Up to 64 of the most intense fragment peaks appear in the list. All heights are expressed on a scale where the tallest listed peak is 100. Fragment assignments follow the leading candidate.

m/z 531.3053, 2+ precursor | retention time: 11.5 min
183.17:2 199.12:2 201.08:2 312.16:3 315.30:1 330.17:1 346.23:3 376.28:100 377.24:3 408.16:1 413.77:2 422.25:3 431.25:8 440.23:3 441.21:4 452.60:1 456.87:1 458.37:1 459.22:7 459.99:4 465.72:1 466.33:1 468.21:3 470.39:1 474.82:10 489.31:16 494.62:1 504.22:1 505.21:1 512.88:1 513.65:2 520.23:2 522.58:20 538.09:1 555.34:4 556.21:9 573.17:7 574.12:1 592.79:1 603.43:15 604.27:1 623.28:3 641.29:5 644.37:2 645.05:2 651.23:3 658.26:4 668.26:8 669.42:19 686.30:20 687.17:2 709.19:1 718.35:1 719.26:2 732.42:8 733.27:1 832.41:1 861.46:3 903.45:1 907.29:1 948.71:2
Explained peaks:
- y1, 376.28
- b6, 686.30
- precursor-H2O²⁺, 522.58
- b6-NH3, 669.42
- y2, 489.31
- y3, 603.43
- y6²⁺, 474.82
- b5-NH3, 556.21
- y4, 732.42
- b6-H2O, 668.26
- b4, 459.22
- b5, 573.17
- a6, 658.26
- b5-H2O, 555.34
- b4-H2O, 441.21
- b3-H2O, 312.16
- y5, 861.46
- y1 13C, 377.24
- y5-H2O²⁺, 422.25
- b2, 201.08
- b6 13C, 687.17
- y4 13C, 733.27
- b5 13C, 574.12
- y3 13C, 604.27
Interpretation: ISEENIK[TMT6plex]
Match probability: 98%
Formula: C43[13C]4H81N10[15N]O16
Intensity explained: 79%
Bond coverage: 6 of 6
Measured neutral mass: 1060.596 Da
Residues the ladder does not order: none

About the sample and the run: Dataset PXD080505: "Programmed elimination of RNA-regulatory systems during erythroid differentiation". Organisms in this study: Homo sapiens and Mus musculus. Sample details: material: sorted blood reticulocytes; method: TMT multiplexed, SPS-MS3 with FAIMS; fraction: BPRP fraction 05. enzyme=trypsin. Note that fragmentation was by CID. MS2 resolution: low (0.5 m/z tolerance).